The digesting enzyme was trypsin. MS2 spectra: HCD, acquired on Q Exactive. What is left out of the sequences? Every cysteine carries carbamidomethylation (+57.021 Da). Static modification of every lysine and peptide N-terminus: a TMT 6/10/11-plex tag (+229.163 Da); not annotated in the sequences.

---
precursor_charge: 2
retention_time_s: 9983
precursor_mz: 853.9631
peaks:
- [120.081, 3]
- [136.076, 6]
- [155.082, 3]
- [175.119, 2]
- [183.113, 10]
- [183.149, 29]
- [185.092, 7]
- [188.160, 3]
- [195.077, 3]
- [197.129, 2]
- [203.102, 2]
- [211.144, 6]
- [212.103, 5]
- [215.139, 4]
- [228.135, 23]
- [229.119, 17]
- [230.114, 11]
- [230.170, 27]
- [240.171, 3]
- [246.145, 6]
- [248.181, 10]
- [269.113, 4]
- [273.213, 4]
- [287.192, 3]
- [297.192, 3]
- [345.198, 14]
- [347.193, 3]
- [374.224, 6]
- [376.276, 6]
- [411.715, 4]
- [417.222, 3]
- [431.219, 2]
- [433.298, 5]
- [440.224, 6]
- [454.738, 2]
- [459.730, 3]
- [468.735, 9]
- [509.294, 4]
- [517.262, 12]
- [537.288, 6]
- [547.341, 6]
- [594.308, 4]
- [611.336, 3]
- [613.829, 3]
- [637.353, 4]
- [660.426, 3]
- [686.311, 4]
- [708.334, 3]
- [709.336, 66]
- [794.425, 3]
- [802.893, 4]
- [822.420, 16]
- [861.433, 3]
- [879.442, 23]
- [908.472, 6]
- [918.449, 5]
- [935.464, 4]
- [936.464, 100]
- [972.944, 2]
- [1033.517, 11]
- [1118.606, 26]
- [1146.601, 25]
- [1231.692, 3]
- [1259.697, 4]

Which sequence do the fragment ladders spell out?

The 2+ precursor at m/z 853.9631 corresponds to a neutral mass of 1705.912 Da.

b-ion series, N-terminus onward, starting at 1.007 (a proton):
b1 287.192: +286.185 = G with the terminal +229.16
b2 374.224: +87.032 = S
b3 537.288: +163.064 = Y
b4 594.308: +57.020 = G
b5 709.336: +115.028 = D
b6 822.420: +113.084 = L/I
b7 879.442: +57.022 = G
b8 936.464: +57.022 = G
b9 1033.517: +97.053 = P
b10 1146.601: +113.084 = L/I
How far from the last b ion to MH+ minus water? 542.31 = a stretch of undetermined residues

That gives GSYGDLGGPL[gap 542.31]; these steps do not settle the rest. L = Leu or Ile.

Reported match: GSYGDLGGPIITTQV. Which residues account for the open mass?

Gap 542.31 -> ITTQV (542.306)
Total: 1705.909 Da calculated, 1705.912 Da from the precursor.

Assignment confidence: near certain
Identified fragments:
ion	m/z
b8	936.464
b5	709.336
PI-CO internal	183.149
intact tag	230.170
a10	1118.606
b10	1146.601
y2-H2O	228.135
b7	879.442
y2-NH3	229.119
b6	822.420
TQ internal	230.114
b9	1033.517
TT-H2O internal	185.092
PI internal	211.144
y2	246.145
b3	537.288
a8	908.472
b2	374.224
Y immonium	136.076
GGP internal	212.103
b8-H2O	918.449
IT internal	215.139
b4	594.308
a3	509.294
b1	287.192
a6	794.425
GP internal	155.082
y3	347.193
b7-H2O	861.433
y4-NH3	431.219
TT internal	203.102
IT-H2O internal	197.129